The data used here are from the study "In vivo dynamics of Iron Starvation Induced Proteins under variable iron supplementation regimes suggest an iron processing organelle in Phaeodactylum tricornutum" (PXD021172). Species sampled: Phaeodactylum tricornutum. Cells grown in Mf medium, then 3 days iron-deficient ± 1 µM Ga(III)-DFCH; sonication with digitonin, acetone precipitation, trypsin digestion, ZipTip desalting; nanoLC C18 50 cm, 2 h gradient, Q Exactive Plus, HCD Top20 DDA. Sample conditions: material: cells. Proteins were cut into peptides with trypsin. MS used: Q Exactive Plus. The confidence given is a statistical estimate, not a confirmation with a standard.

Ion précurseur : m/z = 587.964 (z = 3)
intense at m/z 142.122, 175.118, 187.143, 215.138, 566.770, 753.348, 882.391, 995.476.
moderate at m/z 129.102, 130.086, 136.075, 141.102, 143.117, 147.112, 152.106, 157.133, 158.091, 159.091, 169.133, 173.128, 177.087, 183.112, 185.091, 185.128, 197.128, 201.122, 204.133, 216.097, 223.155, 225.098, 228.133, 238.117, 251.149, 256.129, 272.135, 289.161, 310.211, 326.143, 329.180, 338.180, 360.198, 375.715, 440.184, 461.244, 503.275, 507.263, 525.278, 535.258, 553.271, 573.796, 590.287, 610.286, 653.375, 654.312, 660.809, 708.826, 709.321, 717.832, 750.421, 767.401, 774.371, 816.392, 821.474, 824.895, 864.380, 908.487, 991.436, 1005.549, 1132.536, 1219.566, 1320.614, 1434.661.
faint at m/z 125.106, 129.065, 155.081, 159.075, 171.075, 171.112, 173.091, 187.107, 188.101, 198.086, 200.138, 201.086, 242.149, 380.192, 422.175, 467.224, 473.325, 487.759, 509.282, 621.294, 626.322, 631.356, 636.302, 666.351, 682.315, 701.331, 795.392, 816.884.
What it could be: {"ITINTSHIEYETANR": 0.99}
Modifications: none
Elemental formula: C75H120N22O27
Theoretical neutral mass: 1760.8693 Da
Matched intensity: 67%
Bond coverage: 14 of 14
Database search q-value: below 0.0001
Taxon: Phaeodactylum tricornutum
Neutral mass: 1760.870 Da
Stretches of unproven order: none
Fragment annotation:
  136.08 immonium Y
  155.08 int. TA-H2O
  158.09 y1-NH3
  173.09 int. TA
  175.12 y1
  187.14 a2
  188.10 int. NT-CO
  197.13 b2-H2O
  198.09 int. NT-H2O
  200.14 int. IN-CO
  215.14 b2
  216.10 int. NT
  223.16 int. HI-CO
  225.10 int. SH
  228.13 int. IN
  251.15 int. HI
  272.14 y2-NH3
  289.16 y2
  310.21 b3-H2O
  326.14 int. TSH
  329.18 int. TIN
  338.18 int. SHI
  360.20 y3
  380.19 int. HIE
  440.18 int. NTSH
  461.24 y4
  467.22 int. SHIE
  566.77 y9++
  590.29 y5
  610.29 y10++
  660.81 y11++
  708.83 y12-H2O++
  709.32 y12-NH3++
  717.83 y12++
  753.35 y6
  767.40 b7
  774.37 y13++
  824.90 y14++
  864.38 y7-H2O
  882.39 y7
  995.48 y8
  1132.54 y9
  1219.57 y10
  1320.61 y11
  1434.66 y12